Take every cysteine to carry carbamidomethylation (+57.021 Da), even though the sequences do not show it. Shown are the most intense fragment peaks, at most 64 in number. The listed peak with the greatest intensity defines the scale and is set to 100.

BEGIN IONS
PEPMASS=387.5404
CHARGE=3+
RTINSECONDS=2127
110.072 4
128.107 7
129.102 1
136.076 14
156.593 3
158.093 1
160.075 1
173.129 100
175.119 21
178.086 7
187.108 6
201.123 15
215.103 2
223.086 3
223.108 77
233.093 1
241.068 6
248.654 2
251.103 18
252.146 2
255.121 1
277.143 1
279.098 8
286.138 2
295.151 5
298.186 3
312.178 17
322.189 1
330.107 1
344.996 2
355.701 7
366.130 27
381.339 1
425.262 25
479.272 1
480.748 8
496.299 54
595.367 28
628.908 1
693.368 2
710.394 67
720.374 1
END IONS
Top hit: SLSYDVALHR (99%)
Modifications: none; Chemical formula: C51H81N15O16; Error: +0.7 ppm; Cleavages seen: 7 of 9; Organism: Homo sapiens; Observed mass: 1159.599 Da; Order not fixed by the main ion series: S1-L2, S3-Y4
Fragment ions: 173.129 a2 | 223.108 internal SY-CO | 710.394 y6 | 496.299 y4 | 595.367 y5 | 366.130 internal SYD | 425.262 y3 | 175.119 y1 | 251.103 internal SY | 312.178 y2 | 201.123 b2 | 136.076 imm Y | 279.098 internal YD | 480.748 y8^2 | 355.701 y6^2 | 187.108 internal DV-CO | 295.151 y2-NH3 | 110.072 imm H | 156.593 y2^2 | 298.186 y5^2 | 693.368 y6-NH3 | 286.138 internal DVA | 215.103 internal DV | 248.654 y4^2 | 322.189 internal ALH | 479.272 y4-NH3 | 158.093 y1-NH3 | 233.093 internal SY-H2O

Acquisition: Organism of origin: Homo sapiens. The spectra were recorded with HCD fragmentation.